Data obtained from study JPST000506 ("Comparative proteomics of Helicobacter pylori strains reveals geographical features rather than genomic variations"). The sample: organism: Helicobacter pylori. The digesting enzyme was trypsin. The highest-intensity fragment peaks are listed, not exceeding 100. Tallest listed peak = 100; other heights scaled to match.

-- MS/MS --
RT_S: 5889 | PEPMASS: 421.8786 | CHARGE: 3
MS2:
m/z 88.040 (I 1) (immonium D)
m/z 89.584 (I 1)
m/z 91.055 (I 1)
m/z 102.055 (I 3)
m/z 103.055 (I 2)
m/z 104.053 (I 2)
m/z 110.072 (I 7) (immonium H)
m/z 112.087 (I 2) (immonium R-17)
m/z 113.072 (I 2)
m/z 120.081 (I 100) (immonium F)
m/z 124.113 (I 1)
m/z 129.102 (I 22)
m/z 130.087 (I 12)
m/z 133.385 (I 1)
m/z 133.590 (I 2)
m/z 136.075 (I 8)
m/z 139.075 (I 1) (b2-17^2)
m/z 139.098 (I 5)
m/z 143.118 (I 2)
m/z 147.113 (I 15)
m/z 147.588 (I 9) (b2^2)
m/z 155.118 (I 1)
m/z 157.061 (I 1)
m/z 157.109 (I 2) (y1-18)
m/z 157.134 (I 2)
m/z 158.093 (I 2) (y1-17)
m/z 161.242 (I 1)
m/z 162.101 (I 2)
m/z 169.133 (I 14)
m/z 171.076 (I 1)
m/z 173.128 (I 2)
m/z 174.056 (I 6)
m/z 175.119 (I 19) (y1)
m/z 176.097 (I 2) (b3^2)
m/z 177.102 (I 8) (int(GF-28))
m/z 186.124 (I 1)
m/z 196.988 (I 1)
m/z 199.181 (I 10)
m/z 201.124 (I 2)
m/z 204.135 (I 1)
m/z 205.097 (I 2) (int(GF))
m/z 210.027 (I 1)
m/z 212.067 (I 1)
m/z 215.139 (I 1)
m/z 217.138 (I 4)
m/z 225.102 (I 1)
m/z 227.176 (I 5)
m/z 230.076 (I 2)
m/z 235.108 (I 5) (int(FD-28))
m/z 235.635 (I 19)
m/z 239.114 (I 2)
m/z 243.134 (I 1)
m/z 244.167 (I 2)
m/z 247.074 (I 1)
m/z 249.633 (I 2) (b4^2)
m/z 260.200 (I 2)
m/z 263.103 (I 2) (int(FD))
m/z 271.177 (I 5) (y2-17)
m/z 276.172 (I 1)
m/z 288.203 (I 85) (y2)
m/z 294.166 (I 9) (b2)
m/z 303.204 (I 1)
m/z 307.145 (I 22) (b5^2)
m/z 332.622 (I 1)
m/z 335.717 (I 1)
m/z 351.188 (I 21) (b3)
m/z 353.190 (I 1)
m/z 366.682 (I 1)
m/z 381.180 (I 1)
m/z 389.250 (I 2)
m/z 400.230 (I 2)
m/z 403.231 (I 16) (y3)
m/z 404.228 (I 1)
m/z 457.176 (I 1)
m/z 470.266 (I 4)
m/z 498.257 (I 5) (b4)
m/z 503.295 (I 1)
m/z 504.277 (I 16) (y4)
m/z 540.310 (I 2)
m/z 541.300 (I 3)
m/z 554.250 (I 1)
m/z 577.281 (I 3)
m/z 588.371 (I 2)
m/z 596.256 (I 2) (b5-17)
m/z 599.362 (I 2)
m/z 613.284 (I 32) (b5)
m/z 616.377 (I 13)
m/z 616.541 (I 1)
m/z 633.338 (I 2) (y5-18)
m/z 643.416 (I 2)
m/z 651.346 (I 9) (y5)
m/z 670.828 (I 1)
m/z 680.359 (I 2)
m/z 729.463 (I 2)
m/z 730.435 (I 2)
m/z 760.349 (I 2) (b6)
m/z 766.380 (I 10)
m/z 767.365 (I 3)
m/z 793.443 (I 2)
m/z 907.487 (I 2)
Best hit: RHGFDFTDIR
Chance of being right: 0.99
Mods: none
Calculated monoisotopic mass: 1262.6156 Da
Share of listed intensity explained: 62%
Backbone bonds with an ion: 8 of 9
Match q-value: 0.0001